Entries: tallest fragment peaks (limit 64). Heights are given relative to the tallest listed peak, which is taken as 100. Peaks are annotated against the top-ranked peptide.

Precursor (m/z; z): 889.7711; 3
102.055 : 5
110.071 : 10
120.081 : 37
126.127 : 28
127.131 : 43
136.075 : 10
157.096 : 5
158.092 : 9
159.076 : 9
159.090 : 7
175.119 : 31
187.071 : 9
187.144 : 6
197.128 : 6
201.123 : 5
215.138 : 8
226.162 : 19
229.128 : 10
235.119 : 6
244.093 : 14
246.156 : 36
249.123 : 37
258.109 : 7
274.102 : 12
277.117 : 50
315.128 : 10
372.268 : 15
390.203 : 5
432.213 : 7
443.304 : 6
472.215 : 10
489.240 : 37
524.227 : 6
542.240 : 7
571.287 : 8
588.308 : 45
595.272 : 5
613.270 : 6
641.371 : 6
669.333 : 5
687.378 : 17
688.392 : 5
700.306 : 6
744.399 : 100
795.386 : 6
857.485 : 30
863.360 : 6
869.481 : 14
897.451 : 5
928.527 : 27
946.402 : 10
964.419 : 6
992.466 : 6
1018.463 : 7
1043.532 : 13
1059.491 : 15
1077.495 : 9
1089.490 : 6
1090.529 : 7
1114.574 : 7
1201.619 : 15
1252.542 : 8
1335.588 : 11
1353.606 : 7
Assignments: 175.119 y1; 246.156 y2; 432.213 y4; 489.240 y5; 588.308 y6; 687.378 y7; 744.399 y8; 857.485 y9; 928.527 y10; 1043.532 y11; 1114.574 y12; 1201.619 y13; 277.117 b2; 390.203 b3; 1018.463 b9; 1089.490 b10; 1252.542 b11; 1353.606 b12; 158.092 y1-17; 229.128 y2-17; 472.215 y5-17; 571.287 y6-17; 1335.588 b12-18; 249.123 a2; 157.096 internal-GV; 159.076 internal-SA; 187.071 internal-AD; 187.144 internal-TL-28; 197.128 internal-TL-18; 201.123 internal-IS; 215.138 internal-TL; 235.119 internal-PH; 244.093 internal-GGE; 258.109 internal-ADA; 274.102 internal-SAD; 315.128 internal-GGEA; 102.055 imm E; 110.071 imm H; 120.081 imm F; 136.075 imm Y
Candidate: FEISYGPHSAYTLSADALGVVGGEAR (very high, 99%)
Monoisotopic mass: 2666.2976 Da
Precursor mass error: -2.3 ppm
Matched intensity: 74%
Bond coverage: 18 of 25
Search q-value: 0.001
Protein match: Amidohydrolase family protein (KCV87_20860, A0AA45L359)
Precursor neutral mass: 2666.291 Da

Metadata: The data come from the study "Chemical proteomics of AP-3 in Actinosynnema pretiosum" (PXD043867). Organism of origin: Actinosynnema pretiosum. The study asks which proteins of the ansamitocin P-3 (AP-3) producer Actinosynnema pretiosum bind its own product. Cell lysates were photo-crosslinked with an AP-3-derived diazirine-alkyne probe (QG-YNE) or a control probe lacking AP-3 (dead-YNE), enriched on streptavidin, and compared by TMT 2-plex in three assays with different UV exposure times. Sample conditions: strain: ATCC 31280; material: mycelium cell lysate; genotype: wild type; extract: photoaffinity probe pull-down, streptavidin enrichment; tmt mix: dead-YNE control probe (126) and QG-YNE AP-3 probe (127). Enzyme: trypsin. Note that the data were acquired on Orbitrap Fusion Lumos with HCD fragmentation.